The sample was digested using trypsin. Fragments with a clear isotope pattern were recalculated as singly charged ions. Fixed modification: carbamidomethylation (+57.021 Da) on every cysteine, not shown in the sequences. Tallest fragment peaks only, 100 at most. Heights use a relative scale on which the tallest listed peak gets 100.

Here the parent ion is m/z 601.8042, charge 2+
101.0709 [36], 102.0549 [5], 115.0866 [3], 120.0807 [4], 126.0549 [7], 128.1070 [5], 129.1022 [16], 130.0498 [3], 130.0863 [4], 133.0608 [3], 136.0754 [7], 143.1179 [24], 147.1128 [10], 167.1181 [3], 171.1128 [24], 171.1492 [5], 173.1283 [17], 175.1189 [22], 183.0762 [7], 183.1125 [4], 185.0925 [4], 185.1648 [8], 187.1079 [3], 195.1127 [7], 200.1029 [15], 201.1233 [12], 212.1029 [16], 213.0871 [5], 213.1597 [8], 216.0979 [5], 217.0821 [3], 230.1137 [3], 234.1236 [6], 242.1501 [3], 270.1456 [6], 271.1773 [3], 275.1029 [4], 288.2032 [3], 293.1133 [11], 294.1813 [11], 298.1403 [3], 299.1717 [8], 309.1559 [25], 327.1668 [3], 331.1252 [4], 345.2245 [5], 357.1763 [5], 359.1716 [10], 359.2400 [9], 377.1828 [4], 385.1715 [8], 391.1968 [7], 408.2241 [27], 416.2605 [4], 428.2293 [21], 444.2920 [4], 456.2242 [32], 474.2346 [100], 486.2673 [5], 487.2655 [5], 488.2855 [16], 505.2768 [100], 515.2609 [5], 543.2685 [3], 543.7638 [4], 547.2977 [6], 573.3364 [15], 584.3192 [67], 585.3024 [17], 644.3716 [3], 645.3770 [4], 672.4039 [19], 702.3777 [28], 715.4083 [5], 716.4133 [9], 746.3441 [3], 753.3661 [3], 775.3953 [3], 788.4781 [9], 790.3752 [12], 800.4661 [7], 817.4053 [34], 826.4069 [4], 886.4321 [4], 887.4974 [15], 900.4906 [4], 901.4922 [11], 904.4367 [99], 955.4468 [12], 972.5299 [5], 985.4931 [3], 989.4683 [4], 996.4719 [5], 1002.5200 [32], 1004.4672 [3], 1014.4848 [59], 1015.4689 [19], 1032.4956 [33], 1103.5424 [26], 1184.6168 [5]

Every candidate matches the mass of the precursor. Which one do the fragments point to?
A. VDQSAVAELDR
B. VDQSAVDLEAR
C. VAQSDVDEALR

Candidate C, VAQSDVDEALR. Matched b and y ion counts: 3 for A, 4 for B and 11 for C.

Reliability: 99%
Assigned peaks: y8+ 904.4367, y9-H2O+ 1014.4848, Q immonium 101.0709, y7+ 817.4053, y9+ 1032.4956, y6+ 702.3777, y10+ 1103.5424, a2+ 143.1179, b2+ 171.1128, y1+ 175.1189, y9-NH3+ 1015.4689, y5-H2O+ 585.3024, y4+ 488.2855, y3+ 359.2400, b3+ 299.1717, E immonium 102.0549, y8-H2O+ 886.4321, int(QSD) 331.1252, y2+ 288.2032, a3+ 271.1773, y10-H2O++ 543.2685